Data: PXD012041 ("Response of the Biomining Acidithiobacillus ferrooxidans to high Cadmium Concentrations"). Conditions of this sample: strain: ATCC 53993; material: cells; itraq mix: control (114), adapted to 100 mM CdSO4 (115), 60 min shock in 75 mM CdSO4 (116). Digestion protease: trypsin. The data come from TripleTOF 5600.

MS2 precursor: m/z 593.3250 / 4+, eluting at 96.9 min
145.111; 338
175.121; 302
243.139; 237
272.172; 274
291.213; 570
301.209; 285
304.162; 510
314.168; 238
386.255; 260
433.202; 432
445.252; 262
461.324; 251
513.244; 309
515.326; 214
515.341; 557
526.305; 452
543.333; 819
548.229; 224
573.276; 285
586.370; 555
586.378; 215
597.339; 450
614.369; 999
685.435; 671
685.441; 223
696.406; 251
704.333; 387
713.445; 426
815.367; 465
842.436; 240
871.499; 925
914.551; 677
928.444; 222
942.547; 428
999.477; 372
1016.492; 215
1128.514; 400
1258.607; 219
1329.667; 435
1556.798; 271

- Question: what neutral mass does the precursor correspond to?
  2369.271 Da, the result of (m/z minus 1.00728) times 4.

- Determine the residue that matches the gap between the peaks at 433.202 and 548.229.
  The spacing comes out at 115.027. That corresponds to aspartate (D), residue mass 115.027.

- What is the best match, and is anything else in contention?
  [iTRAQ4plex]-RIEAVTGAVALEAIQRDEER (prob. 99%)

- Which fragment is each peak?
  y1 = 175.121, b3^2+ = 272.172, b1 = 301.209, y2 = 304.162, internal IEA = 314.168, y3 = 433.202, a3 = 515.341, b3-NH3 = 526.305, b3 = 543.333, y4 = 548.229, y9^2+ = 573.276, a4 = 586.378, b4-NH3 = 597.339, b4 = 614.369, a5 = 685.441, b5-NH3 = 696.406, y5 = 704.333, b5 = 713.445, y6-NH3 = 815.367, b7 = 871.499, a8 = 914.551, y7-NH3 = 928.444, b8 = 942.547, y8-NH3 = 999.477, y8 = 1016.492, y9-NH3 = 1128.514, y11 = 1329.667, y14 = 1556.798

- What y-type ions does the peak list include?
  y1, y2, y3, y4, y5, y8, y9, y11 and y14.

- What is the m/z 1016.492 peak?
  m/z 1016.492 is labelled y8, which refers to the last 8 residues (AIQRDEER), charge 1+.